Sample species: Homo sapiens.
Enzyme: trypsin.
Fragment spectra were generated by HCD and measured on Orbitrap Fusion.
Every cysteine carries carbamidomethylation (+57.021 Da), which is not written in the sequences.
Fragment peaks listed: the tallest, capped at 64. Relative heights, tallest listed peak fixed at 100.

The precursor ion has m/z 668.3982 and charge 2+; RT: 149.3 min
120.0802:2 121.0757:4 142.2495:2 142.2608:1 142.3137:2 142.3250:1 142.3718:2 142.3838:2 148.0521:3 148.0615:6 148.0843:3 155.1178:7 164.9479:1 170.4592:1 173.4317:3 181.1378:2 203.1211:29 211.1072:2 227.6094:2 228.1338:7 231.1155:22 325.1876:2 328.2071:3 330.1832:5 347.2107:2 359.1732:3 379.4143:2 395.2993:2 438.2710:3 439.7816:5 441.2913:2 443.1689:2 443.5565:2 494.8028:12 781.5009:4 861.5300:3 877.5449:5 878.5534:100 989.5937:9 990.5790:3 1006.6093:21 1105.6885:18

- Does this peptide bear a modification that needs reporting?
  Yes. Mods: a heavy SILAC label on R11.

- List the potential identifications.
  VMVQPINLIFR(+6) (confidence 99%)

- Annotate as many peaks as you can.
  {"y1": 181.1378, "y2": 328.2071, "y3": 441.2913, "y6": 781.5009, "y7": 878.5534, "y7²⁺": 439.7816, "y8": 1006.6093, "y9": 1105.6885, "b2": 231.1155, "b3": 330.1832, "y7-NH3": 861.5300, "y8-NH3": 989.5937, "b9-H2O": 990.5790, "a2": 203.1211, "int(VQ)": 228.1338, "int(VQP)": 325.1876, "int(MVQ)": 359.1732, "int(VQPI)": 438.2710, "imm F": 120.0802}

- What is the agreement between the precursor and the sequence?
  The calculated m/z is 668.3993, so the error is -1.6 ppm.

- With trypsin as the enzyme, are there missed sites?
  None.

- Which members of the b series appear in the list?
  b2 and b3.

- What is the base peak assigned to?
  m/z 878.5534 is labelled y7, which refers to the last 7 residues (PINLIFR), charge 1+.